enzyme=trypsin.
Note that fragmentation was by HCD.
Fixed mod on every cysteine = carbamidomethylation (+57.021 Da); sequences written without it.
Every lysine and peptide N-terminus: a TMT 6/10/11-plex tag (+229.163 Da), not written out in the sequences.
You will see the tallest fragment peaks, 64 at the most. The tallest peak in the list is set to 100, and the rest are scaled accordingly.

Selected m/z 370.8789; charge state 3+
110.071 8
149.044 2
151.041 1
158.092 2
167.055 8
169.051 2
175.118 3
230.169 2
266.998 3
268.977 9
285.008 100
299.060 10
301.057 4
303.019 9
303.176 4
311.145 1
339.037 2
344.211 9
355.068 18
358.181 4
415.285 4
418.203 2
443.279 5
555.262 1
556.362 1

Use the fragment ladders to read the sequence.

The precursor ion (m/z 370.8789, charge 3+) has a neutral mass of 1109.615 Da.

y ladder (C-terminus first), start = water + proton (19.018):
y1 175.118: +156.100 = R
y ion 303.176: +128.058 = a gap that could be Q, or A + G
y ion 418.203: +115.027 = D
y ion 555.262: +137.059 = H
The gap from the last y ion to the whole peptide (MH+) is 555.36, which corresponds to an unread stretch

b series from the N-terminal end, starting value H+ (1.007):
b1 344.211: +343.204 = N with the terminal +229.16
b2 443.279: +99.068 = V
b3 556.362: +113.083 = L/I

So far the sequence reads NVLHD[128.058 Da]R, with masses in place of the unread parts. Each L may be isoleucine.

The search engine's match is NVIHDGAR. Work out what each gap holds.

GA weighs 128.059, for the gap of 128.058.
The whole peptide comes to 1109.614 Da, against 1109.615 measured.

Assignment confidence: 0.99
Peak assignments:
| m/z | ion |
|---|---|
| 110.07 | imm(H) |
| 158.09 | y1-NH3 |
| 175.12 | y1 |
| 230.17 | cleaved tag |
| 303.18 | y3 |
| 344.21 | b1 |
| 415.29 | a2 |
| 418.20 | y4 |
| 443.28 | b2 |
| 555.26 | y5 |
| 556.36 | b3 |